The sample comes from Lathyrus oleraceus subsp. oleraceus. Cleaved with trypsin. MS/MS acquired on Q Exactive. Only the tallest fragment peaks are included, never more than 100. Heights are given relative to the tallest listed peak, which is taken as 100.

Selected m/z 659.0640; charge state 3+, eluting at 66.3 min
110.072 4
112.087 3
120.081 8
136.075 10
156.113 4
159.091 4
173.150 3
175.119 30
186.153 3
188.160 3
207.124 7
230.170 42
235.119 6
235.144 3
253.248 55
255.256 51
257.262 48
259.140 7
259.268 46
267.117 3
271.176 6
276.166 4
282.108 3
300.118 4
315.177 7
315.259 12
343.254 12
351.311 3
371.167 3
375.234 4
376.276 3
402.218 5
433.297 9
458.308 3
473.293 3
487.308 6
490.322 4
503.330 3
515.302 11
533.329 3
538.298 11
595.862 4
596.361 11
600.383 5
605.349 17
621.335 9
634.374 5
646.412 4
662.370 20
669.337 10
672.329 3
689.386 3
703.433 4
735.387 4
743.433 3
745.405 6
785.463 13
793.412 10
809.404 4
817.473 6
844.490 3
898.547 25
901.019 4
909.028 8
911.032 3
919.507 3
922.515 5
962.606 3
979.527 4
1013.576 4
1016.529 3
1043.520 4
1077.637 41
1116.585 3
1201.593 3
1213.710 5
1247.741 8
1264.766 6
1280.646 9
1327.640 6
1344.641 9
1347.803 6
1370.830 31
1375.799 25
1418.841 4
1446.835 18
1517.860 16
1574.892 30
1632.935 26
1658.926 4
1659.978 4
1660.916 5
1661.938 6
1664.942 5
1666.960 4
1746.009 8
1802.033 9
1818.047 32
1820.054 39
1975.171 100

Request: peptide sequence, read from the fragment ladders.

For the precursor at m/z 659.0640 in charge state 3+, the neutral mass is 1974.170 Da.

The y-ion series, read from the C-terminus, with a start of 19.018 (water plus a proton):
y1 175.119: +156.101 = R
y? 458.308: +283.189 = a stretch of undetermined residues
y? 600.383: +142.075 = a gap consistent with A + A
y? 785.463: +185.080 = a gap consistent with A + N, or G + Q
y? 898.547: +113.084 = L/I
y? 1013.576: +115.029 = D
y? 1370.830: +357.254 = K(+229.16)
y? 1632.935: +262.105 = a gap consistent with D + F
Step from the final y ion to the whole peptide (MH+): 342.24 = L/I with the terminal +229.16

b series (read from the N-terminus; start 1.007, a proton):
b1 343.254: +342.247 = L/I with the terminal +229.16
b2 490.322: +147.068 = F
b3 605.349: +115.027 = D
b4 962.606: +357.257 = K(+229.16)
b5 1077.637: +115.031 = D
b7 1247.741: +170.104 = a gap consistent with A + V, or G + L/I
b8 1375.799: +128.058 = Q
b9 1446.835: +71.036 = A
b10 1517.860: +71.025 = A
b11 1574.892: +57.032 = G
Subtracting water and the last b ion from MH+: 382.27 = a stretch of undetermined residues

Between the cleavages of b 1247.741 and y 785.463, by the precursor mass: 57.02 = G
Between the cleavages of b 1574.892 and y 175.119, by the precursor mass: 226.17 = a gap consistent with L/I + L/I

What the steps support is [TMT6plex]-LFDK[TMT6plex]DLGQAAG<226.17>R; they leave the rest open. Leu and Ile weigh the same, so both are written L.

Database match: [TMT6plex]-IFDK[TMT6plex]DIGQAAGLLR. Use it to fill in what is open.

226.17 Da is LL, whose residues add up to 226.168.
The whole peptide comes to 1974.167 Da, against 1974.170 measured.

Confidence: near certain
Peak labels:
112.087 → imm R-NH3
120.081 → imm F
175.119 → y1
230.170 → cleaved tag
271.176 → y2-NH3
315.259 → a1
343.254 → b1
458.308 → y4
473.293 → b4-NH3²⁺
490.322 → b2
595.862 → b6²⁺
600.383 → y6
605.349 → b3
735.387 → internal-FDK[TMT6plex]D
743.433 → y12²⁺
785.463 → y8
844.490 → b12²⁺
898.547 → y9
962.606 → b4
1013.576 → y10
1077.637 → b5
1247.741 → b7
1347.803 → a8
1370.830 → y11
1375.799 → b8
1418.841 → a9
1446.835 → b9
1517.860 → b10
1574.892 → b11
1632.935 → y13
1975.171 → prec